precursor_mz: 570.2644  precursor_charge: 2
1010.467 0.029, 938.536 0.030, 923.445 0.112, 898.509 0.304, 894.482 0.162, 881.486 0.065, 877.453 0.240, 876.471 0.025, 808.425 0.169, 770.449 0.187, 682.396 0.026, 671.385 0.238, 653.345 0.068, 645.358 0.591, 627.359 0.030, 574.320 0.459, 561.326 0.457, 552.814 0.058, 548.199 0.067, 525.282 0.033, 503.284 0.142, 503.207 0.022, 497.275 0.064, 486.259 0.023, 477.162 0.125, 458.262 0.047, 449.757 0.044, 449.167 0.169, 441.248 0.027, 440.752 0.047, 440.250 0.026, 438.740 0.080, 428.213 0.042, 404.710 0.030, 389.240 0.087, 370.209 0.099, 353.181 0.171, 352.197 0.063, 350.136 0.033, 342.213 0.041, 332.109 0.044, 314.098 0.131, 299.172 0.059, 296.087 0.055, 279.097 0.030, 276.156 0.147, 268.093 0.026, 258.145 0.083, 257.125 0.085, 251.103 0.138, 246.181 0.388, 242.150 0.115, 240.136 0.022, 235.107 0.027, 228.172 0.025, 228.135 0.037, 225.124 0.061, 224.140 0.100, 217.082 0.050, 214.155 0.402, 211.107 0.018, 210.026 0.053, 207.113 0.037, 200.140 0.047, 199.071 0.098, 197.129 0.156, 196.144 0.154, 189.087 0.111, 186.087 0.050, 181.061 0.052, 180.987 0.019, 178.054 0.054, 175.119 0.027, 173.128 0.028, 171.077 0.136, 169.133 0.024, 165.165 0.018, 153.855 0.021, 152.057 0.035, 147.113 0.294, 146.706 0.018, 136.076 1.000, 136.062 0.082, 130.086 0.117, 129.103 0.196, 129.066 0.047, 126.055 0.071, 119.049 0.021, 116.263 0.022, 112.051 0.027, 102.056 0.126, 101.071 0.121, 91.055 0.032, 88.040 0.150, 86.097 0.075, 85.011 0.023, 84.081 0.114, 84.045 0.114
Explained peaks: y1 = 147.113, y2 = 276.156, y3 = 389.240, y4 = 503.284, y5 = 574.320, y6 = 645.358, y7 = 808.425, y7++ = 404.710, y8 = 923.445, b2 = 217.082, b3 = 332.109, y1-H2O = 129.103, y1-NH3 = 130.086, y2-H2O = 258.145, y4-NH3 = 486.259, b2-H2O = 199.071, b3-H2O = 314.098, b4-H2O = 477.162, b5-H2O = 548.199, a1 = 102.056, a2 = 189.087, int. AAN = 257.125, int. ANI = 299.172, int. DYA = 350.136, int. ANIE = 428.213, Imm-E-H2O = 84.045, Imm-K-NH3 = 84.081, Imm-L/I = 86.097, Imm-D = 88.040, Imm-Y = 136.076
Candidates, best first:
1. ESDYAANIEK | very strong, 99%
Matched intensity: 46%; Bond coverage: 8 of 9; Observed mass: 1138.514 Da; Order not fixed by the main ion series: E1-S2
Looks chimeric with: QIQVGRPDVK (2+), giving b2 = 242.150, y2 = 246.181, b3 = 370.209, y4 = 458.262, y6 = 671.385, b6 = 682.396, y7 = 770.449, b8 = 894.482, y8 = 898.509

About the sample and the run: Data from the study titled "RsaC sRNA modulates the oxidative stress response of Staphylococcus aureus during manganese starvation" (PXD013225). Source organism: Staphylococcus aureus. Conditions of this sample: material: cytoplasmic proteins; method: label-free nanoLC-MS/MS. The digest was prepared with trypsin.